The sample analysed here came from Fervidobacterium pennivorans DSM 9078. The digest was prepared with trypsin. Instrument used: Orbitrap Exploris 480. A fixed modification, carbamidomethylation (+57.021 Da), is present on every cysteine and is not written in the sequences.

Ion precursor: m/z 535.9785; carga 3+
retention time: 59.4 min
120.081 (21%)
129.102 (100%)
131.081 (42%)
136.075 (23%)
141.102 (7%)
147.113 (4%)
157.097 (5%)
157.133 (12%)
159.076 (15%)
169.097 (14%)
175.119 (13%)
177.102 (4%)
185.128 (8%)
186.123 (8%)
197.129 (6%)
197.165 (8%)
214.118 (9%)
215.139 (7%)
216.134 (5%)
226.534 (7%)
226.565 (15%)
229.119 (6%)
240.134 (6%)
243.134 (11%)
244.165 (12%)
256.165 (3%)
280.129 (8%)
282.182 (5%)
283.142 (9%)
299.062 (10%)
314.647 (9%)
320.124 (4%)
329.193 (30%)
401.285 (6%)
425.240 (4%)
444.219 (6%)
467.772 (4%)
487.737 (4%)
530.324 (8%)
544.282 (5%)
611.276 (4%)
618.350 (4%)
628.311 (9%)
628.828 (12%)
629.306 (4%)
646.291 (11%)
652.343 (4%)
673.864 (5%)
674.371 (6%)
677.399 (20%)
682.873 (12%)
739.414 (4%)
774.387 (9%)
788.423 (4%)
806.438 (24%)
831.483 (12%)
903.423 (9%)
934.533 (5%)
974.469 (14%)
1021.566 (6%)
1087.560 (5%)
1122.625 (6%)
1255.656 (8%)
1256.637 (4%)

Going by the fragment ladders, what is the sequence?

In neutral form, the 3+ precursor at m/z 535.9785 has a mass of 1604.914 Da.

The y series goes from the C-terminus, and its starting value is water plus a proton (19.018):
y1 175.119: +156.101 = R
y3 401.285: +226.166 = perhaps L/I + L/I
y4 530.324: +129.039 = E
y5 677.399: +147.075 = F
y6 806.438: +129.039 = E
y7 934.533: +128.095 = K
y8 1021.566: +87.033 = S
Gap between the last y ion and the whole peptide (MH+): 584.35 = residues left unassigned

Reading, N- to C-terminus: [gap 584.35]SKEFE[gap 226.166]R (unresolved stretches are given as masses).

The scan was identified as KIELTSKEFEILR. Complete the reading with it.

KIELT accounts for the 584.35 gap (calc. 584.353).
IL accounts for the 226.166 gap (calc. 226.168).
Whole peptide: calculated 1604.914 Da, measured 1604.914.

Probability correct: 0.99
Marked peaks: Imm-F 120.081; y1+ 175.119; y3+ 401.285; y7++ 467.772; y4+ 530.324; y10++ 618.350; y11-H2O++ 673.864; y11-H2O++ 13C 674.371; y5+ 677.399; y11++ 682.873; y12++ 739.414; y6-H2O+ 788.423; y6+ 806.438; y7+ 934.533; y8+ 1021.566